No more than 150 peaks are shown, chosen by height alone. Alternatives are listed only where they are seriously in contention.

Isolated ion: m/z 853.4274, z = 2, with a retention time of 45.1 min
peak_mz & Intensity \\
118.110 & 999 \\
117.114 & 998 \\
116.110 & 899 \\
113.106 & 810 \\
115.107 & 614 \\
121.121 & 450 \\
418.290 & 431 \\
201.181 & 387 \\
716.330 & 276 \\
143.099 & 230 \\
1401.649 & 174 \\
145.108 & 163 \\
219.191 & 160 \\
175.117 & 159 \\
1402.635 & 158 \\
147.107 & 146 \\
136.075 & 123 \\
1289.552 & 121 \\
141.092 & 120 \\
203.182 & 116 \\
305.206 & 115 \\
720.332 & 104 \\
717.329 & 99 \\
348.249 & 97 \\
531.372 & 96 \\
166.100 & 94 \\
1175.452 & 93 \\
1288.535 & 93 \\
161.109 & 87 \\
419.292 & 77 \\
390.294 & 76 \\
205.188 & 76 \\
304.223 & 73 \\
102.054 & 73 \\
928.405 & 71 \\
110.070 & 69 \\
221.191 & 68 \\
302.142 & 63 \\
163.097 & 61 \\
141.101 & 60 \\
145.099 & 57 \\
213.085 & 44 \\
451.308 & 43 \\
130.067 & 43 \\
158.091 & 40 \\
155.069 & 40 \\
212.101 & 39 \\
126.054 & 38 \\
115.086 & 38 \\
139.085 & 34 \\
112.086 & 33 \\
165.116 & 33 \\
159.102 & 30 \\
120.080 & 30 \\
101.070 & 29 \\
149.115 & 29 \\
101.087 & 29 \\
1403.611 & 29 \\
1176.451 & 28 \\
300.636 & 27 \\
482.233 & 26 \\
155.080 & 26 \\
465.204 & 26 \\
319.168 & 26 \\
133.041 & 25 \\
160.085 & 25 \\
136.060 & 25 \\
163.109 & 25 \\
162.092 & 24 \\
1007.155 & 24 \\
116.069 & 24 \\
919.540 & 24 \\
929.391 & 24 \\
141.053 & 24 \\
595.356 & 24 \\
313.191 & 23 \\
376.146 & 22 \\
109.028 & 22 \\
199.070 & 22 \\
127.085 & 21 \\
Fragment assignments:
- 175.117: y1
- 319.168: y3
- 482.233: y4
- 716.330: y6
- 928.405: y8
- 1175.452: y10
- 1288.535: y11
- 418.290: b1
- 531.372: b2
- 158.091: y1-NH3
- 302.142: y3-NH3
- 465.204: y4-NH3
- 390.294: a1
- 376.146: int PDY
- 112.086: imm(R-NH3)
- 133.041: imm(C(cam))
- 136.075: imm(Y)
- 305.206: cleaved tag
- 113.106: tag reporter
- 115.107: tag reporter
- 116.110: tag reporter
- 117.114: tag reporter
- 118.110: tag reporter
- 121.121: tag reporter
- 419.292: b1 M+1
- 717.329: y6 M+1
- 1176.451: y10 M+1
Hits: {"[+304.2054]-LIC[+57.0215]SPDYAYGSR": 0.99}
PTMs: an iTRAQ 8-plex tag on the N-terminus and carbamidomethylation on C3
Intensity explained: 65%
Bonds covered: 7 of 11
Taxon: Drosophila melanogaster
Measured neutral mass: 1704.840 Da
Residues the ladder does not order: C3-S4, P5-D6, Y7-A8, G10-S11

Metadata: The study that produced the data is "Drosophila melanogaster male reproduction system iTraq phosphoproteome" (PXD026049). The sample was taken from Drosophila melanogaster. Sample conditions: material: male reproductive system (testis, accessory gland, ejaculatory duct, ejaculatory bulb); extract: TiO2 phosphopeptide enrichment; mixed conditions: Wolbachia wMel-infected and uninfected males, 3 replicates each. Proteins were digested with trypsin. Measured on Q Exactive HF (HCD).